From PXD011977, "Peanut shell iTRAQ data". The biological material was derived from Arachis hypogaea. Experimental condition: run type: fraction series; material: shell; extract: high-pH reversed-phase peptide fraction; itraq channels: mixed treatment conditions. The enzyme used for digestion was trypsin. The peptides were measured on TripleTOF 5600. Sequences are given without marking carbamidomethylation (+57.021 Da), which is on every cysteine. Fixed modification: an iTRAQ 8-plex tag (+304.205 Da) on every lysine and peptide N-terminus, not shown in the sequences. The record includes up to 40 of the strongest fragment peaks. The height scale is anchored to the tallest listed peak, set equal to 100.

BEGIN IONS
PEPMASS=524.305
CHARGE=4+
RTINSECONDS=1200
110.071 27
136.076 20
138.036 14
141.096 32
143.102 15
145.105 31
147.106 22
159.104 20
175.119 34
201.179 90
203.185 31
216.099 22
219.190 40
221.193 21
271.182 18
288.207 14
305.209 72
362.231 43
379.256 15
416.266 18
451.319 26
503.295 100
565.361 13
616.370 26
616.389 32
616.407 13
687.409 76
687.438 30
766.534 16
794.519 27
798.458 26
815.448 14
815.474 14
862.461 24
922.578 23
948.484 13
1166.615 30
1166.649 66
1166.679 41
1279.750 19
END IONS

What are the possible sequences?
GKQEDLQALSQIR
Estimated confidence: 99%
Also possible: none found

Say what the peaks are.
y1 +R (175.119), y2 +I (288.207), y3 +Q (416.266), y4 +S (503.295), y5 +L (616.370), y6 +A (687.409), y7 +Q (815.474), b1 +G (362.231), b2 +K (794.519), b3 +Q (922.578), b5 +ED (1166.649), b6 +L (1279.750), y7-NH3 (798.458), a2 (766.534), SQ internal (216.099)

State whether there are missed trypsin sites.
Number missed: 1, directly after K2.